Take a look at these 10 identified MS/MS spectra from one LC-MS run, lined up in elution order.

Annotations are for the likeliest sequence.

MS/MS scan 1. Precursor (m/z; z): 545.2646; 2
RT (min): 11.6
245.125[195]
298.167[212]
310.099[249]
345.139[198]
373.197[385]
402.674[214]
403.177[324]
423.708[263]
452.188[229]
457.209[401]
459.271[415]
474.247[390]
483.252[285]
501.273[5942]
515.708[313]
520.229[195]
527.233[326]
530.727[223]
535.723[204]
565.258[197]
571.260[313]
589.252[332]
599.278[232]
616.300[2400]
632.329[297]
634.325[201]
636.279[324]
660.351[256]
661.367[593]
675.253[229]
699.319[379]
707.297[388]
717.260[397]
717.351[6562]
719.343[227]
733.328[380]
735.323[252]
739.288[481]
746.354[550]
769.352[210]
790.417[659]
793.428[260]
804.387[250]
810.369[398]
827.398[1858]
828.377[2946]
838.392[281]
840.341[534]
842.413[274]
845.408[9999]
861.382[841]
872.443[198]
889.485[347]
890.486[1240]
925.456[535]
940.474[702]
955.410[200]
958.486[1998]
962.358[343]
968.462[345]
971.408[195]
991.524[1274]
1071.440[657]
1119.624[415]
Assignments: 345.139 is int QTD; 373.197 is b3; 457.209 is b4-NH3; 474.247 is b4; 501.273 is y4; 571.260 is b5-H2O; 599.278 is y5-NH3; 616.300 is y5; 717.351 is y6; 769.352 is b7-H2O; 827.398 is y7-H2O; 828.377 is y7-NH3; 845.408 is y7; 940.474 is y8-H2O; 958.486 is y8
Candidates, best first:
* MLQTDPTQR: 99%
Order not fixed by the main ion series: P6-R9

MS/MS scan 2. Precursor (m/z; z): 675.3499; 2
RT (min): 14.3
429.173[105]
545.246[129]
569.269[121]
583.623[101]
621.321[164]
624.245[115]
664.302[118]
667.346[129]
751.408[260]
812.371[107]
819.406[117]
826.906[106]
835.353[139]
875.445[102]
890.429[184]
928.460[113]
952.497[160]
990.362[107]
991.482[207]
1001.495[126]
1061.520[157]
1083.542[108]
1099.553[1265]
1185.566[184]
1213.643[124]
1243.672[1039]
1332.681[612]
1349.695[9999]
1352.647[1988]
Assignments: 751.408 is y7; 952.497 is y9; 1001.495 is b9; 1099.553 is y10
Candidates, best first:
* HIFNSTSTLTTK: 90%
Order not fixed by the main ion series: H1-I2, N4-S5, T6-L9, T10-K12

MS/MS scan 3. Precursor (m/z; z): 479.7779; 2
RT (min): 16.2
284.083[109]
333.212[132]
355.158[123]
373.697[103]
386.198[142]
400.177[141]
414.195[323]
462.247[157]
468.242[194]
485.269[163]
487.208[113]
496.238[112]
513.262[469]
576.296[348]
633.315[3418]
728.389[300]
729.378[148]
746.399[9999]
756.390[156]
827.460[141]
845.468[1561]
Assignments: 333.212 is y3; 400.177 is int GNEV; 414.195 is int LGNE; 462.247 is y4; 576.296 is y5; 633.315 is y6; 728.389 is y7-H2O; 729.378 is y7-NH3; 746.399 is y7; 827.460 is y8-H2O; 845.468 is y8
Candidates, best first:
* LVLGNEVSK: 99%
Order not fixed by the main ion series: V7-K9

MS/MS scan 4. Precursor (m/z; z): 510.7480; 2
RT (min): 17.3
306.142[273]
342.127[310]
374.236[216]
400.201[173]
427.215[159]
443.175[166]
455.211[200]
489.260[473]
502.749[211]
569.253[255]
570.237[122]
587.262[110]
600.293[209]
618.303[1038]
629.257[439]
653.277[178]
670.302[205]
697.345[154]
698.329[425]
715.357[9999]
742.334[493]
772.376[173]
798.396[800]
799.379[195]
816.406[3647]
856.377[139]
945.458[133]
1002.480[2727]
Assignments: 306.142 is b3; 342.127 is int PED; 374.236 is y3; 443.175 is int TPED; 455.211 is int PEDI; 489.260 is y4; 569.253 is int PEDIN; 600.293 is y5-H2O; 618.303 is y5; 629.257 is b6-H2O; 697.345 is y6-H2O; 698.329 is y6-NH3; 715.357 is y6; 742.334 is b7-H2O; 798.396 is y7-H2O; 799.379 is y7-NH3; 816.406 is y7; 856.377 is b8-H2O; 945.458 is y8-H2O
Candidates, best first:
* GFTPEDINK: 99%
Order not fixed by the main ion series: G1-F2, I7-K9

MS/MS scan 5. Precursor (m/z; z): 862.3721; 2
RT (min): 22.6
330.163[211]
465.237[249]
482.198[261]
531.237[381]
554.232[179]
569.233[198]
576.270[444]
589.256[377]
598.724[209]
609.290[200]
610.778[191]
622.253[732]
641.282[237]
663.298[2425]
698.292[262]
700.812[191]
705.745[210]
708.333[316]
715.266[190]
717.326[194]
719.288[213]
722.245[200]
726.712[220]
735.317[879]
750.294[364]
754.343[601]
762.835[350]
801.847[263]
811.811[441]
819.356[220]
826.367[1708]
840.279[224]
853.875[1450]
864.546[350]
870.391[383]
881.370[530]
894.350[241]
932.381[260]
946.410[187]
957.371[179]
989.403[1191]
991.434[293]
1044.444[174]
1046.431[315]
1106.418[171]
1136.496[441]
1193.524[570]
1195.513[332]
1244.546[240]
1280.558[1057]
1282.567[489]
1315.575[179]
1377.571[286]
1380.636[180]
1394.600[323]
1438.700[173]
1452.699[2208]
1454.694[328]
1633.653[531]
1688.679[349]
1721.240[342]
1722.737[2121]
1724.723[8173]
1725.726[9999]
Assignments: 330.163 is b3; 531.237 is b5; 576.270 is y5; 663.298 is y6; 717.326 is b7-H2O; 735.317 is b7; 754.343 is y13(2+); 826.367 is y7; 853.875 is parent-NH3(2+); 881.370 is b8-NH3; 1044.444 is b9-NH3; 1136.496 is y9; 1193.524 is y10; 1280.558 is y11; 1377.571 is y12-NH3; 1394.600 is y12
Candidates, best first:
* SEINSGFYYSSADQR: 99%
Order not fixed by the main ion series: S1-E2, S11-R15

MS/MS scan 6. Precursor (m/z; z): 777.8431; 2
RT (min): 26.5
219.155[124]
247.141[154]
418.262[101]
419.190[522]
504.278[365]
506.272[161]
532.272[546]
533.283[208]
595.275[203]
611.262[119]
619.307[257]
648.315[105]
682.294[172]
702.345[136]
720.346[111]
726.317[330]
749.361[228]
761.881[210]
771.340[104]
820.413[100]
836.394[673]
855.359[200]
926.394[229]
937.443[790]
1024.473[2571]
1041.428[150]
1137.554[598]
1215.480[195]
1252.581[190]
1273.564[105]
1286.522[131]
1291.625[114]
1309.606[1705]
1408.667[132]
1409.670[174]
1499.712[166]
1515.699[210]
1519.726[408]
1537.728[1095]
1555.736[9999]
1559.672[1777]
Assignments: 595.275 is y5; 611.262 is b6-H2O; 682.294 is b7-H2O; 726.317 is y6; 855.359 is y7; 926.394 is y8; 1041.428 is y9; 1215.480 is y11
Candidates, best first:
* EPLSSDAEMGFTDR: 90%
Order not fixed by the main ion series: E1-L3, G10-R14

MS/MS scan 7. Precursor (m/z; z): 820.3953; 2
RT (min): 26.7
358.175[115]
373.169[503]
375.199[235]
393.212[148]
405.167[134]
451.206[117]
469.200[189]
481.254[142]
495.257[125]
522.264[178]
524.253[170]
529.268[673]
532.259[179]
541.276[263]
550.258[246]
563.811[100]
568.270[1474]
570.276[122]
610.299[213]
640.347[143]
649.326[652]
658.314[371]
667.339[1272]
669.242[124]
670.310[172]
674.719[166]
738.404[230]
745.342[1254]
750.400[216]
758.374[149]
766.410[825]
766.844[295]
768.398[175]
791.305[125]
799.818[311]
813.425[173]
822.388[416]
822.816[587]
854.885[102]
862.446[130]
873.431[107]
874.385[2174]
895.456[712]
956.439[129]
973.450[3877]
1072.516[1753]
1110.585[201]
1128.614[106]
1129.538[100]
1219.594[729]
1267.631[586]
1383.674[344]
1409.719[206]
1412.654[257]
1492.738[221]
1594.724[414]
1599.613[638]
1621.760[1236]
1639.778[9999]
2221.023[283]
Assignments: 373.169 is y3; 529.268 is y4; 550.258 is b5-H2O; 568.270 is b5; 610.299 is y10(2+); 649.326 is b6-H2O; 658.314 is y5; 667.339 is b6; 745.342 is y6; 766.410 is b7; 874.385 is y7; 895.456 is b8; 956.439 is y8-NH3; 973.450 is y8; 1072.516 is y9; 1219.594 is y10; 1267.631 is b11; 1492.738 is b13; 1639.778 is parent
Candidates, best first:
* VGTYFVVESERPQE: 99%
Order not fixed by the main ion series: V1-Y4, P12-Q13

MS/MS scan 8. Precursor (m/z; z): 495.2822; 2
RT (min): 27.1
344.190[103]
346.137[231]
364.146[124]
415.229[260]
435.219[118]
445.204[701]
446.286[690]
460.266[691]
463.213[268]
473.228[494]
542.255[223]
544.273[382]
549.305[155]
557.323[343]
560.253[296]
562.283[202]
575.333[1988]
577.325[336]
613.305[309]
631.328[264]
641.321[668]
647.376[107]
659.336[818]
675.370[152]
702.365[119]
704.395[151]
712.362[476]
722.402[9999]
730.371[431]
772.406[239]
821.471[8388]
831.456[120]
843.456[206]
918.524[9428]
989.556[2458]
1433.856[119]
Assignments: 346.137 is int FES-H2O; 364.146 is int FES; 415.229 is b4; 463.213 is int VFES; 544.273 is b5; 557.323 is y5-H2O; 575.333 is y5; 659.336 is int PVFESV; 704.395 is y6-H2O; 712.362 is b7-H2O; 722.402 is y6; 730.371 is b7; 821.471 is y7; 843.456 is b8; 918.524 is y8; 989.556 is parent
Candidates, best first:
* APVFESVIK: 99%
Order not fixed by the main ion series: S6-V7

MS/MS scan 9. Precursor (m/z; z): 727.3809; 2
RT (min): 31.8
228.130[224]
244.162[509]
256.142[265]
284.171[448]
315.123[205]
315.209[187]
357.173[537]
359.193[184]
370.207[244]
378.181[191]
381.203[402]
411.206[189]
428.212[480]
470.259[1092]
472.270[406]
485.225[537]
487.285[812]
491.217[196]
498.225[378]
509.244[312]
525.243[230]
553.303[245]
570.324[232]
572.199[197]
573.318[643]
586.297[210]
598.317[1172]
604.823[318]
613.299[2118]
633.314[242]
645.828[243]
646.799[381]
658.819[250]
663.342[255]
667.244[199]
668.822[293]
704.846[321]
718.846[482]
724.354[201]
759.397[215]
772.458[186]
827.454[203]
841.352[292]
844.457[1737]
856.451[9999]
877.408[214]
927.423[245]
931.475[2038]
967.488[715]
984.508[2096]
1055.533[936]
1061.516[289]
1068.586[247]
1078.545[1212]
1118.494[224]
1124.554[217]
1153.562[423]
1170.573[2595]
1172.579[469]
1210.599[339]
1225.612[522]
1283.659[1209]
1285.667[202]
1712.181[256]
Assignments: 244.162 is y2; 359.193 is y3; 381.203 is b4-H2O; 428.212 is int IDAQ; 470.259 is b5; 472.270 is y4; 570.324 is a6; 573.318 is y5; 598.317 is b6; 633.314 is y11-H2O(2+); 759.397 is y6; 856.451 is y7; 967.488 is y8-NH3; 984.508 is y8; 1055.533 is y9; 1078.545 is b10-NH3; 1153.562 is y10-NH3; 1170.573 is y10; 1210.599 is b11; 1283.659 is y11
Candidates, best first:
* AVIDAQPWTLDPK: 99%
Order not fixed by the main ion series: A1-V2, P12-K13

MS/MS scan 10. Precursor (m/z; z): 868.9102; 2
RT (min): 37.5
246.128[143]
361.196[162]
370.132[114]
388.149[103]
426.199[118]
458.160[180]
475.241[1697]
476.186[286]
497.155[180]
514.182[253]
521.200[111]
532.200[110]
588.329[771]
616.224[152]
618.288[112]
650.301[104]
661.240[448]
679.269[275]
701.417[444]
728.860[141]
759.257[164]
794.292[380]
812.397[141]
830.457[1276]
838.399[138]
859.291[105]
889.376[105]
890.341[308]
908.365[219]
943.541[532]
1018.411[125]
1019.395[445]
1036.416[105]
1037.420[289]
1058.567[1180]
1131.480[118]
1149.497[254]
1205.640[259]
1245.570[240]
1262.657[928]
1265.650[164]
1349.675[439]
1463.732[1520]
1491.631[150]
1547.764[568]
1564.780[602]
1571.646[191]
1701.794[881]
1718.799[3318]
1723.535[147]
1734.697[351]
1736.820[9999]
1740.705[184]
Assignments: 370.132 is b4-H2O; 388.149 is b4; 514.182 is b6-H2O; 532.200 is b6; 588.329 is y5; 679.269 is b7; 701.417 is y6; 794.292 is b8; 830.457 is y7; 890.341 is b9-NH3; 943.541 is y8; 1018.411 is b10-H2O; 1019.395 is b10-NH3; 1036.416 is b10; 1058.567 is y9; 1131.480 is b11-H2O; 1149.497 is b11; 1205.640 is y10; 1262.657 is y11; 1463.732 is y13; 1547.764 is y14-NH3; 1564.780 is y14; 1736.820 is parent
Candidates, best first:
* DGTNSGFDLELINDVK: 99%
Order not fixed by the main ion series: D1-G2, I12-K16

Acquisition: The biological material was derived from Periconia digitata. Proteomic data were generated to support genome annotation of the fungus Periconia digitata, grown in several liquid media. Mycelium proteins were extracted sequentially with different buffers and analysed by LC-MS/MS. Recorded for this sample: strain: Y3 (CNCM I-4278); material: mycelium. Protease: trypsin. The peptides were measured on timsTOF Pro.